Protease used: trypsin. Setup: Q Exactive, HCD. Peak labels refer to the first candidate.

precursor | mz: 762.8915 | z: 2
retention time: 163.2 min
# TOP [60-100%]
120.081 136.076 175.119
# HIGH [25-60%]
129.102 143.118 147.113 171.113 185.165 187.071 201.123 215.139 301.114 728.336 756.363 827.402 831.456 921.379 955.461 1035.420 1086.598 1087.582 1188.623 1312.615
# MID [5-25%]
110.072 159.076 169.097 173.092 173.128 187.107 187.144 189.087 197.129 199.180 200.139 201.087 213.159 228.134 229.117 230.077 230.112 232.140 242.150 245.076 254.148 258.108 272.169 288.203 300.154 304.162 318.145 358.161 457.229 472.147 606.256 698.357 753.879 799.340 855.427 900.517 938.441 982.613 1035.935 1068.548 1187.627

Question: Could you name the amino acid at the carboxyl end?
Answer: R, that is, arginine.

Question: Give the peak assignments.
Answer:
m/z 120.081: immonium F
m/z 136.076: immonium Y
m/z 175.119: y1
m/z 185.165: a2
m/z 213.159: b2
m/z 304.162: int(VGF)
m/z 358.161: int(IDE)
m/z 457.229: b4
m/z 728.336: y6
m/z 753.879: precursor-H2O++
m/z 827.402: y7
m/z 938.441: y8-NH3
m/z 955.461: y8
m/z 1068.548: y9
m/z 1312.615: y11

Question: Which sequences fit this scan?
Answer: VIDELQVGFAYDR, probability 99%